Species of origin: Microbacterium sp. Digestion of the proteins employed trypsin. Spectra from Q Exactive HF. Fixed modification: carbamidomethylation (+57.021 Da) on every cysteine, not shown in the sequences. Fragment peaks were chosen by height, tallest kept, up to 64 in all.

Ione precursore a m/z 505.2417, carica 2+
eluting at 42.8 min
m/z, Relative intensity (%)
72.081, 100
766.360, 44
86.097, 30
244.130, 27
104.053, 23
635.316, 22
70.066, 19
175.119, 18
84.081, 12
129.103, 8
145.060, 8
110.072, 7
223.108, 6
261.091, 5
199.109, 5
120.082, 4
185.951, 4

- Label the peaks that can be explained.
  175.12 → y1+
635.32 → y5+
766.36 → y6+
145.06 → b2+
244.13 → b3+
261.09 → int ME
70.07 → Imm-P
72.08 → Imm-V
104.05 → Imm-M
120.08 → Imm-F

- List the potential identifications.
  SGVMEPFSR, 99%

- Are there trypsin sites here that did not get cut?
  None were missed.

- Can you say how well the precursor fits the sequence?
  The deviation from the calculated m/z of 505.2422 is -1.0 ppm.

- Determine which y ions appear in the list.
  y1, y5 and y6.

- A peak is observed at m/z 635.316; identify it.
  The signal at m/z 635.316 is annotated y5+: the last 5 residues (EPFSR), charge 1+.